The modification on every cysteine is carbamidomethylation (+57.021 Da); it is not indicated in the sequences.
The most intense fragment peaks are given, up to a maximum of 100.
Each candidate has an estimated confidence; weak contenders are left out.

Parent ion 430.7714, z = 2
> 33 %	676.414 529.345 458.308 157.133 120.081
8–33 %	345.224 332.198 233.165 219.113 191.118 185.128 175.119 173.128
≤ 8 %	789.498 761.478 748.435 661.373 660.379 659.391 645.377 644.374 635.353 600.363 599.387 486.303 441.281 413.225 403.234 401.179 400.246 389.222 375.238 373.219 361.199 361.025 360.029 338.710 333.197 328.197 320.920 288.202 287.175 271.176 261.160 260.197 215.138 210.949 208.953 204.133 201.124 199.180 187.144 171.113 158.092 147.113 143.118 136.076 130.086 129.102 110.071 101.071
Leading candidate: ALFALGIR
Confidence: high, 99%
Molecular formula: C41H69N11O9 | Precursor error: +0.3 ppm | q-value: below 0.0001 | Protein: DNA ligase (ligA, A0A139KQI5) | Residues: 535-542 | Order not fixed by the main ion series: none
What each peak is:
ion	m/z
y1	175.119
y2	288.202
y3	345.224
y4	458.308
y5	529.345
y6	676.414
y6++	338.710
y7	789.498
b2	185.128
b3	332.198
b4	403.234
y1-NH3	158.092
y2-NH3	271.176
y3-NH3	328.197
y4-NH3	441.281
y6-NH3	659.391
a2	157.133
a4	375.238
int(LG-CO)	143.118
int(LG)	171.113
int(FA-CO)	191.118
int(FA)	219.113
int(LF-CO)	233.165
int(LF)	261.160
Imm-F	120.081

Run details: Pellets and lyophilized supernatants were lysed in SDS/TEAB, reduced with DTT, alkylated with IAA and trypsin-digested on S-Trap columns. 1D nanoLC-MS/MS ran on a 75 cm C18 column with a 140 min gradient on an Orbitrap Exploris 480, top-15 DDA. Peptides were produced with trypsin as the protease. Mass spectrometer: Orbitrap Exploris 480. Fragmentation method: HCD.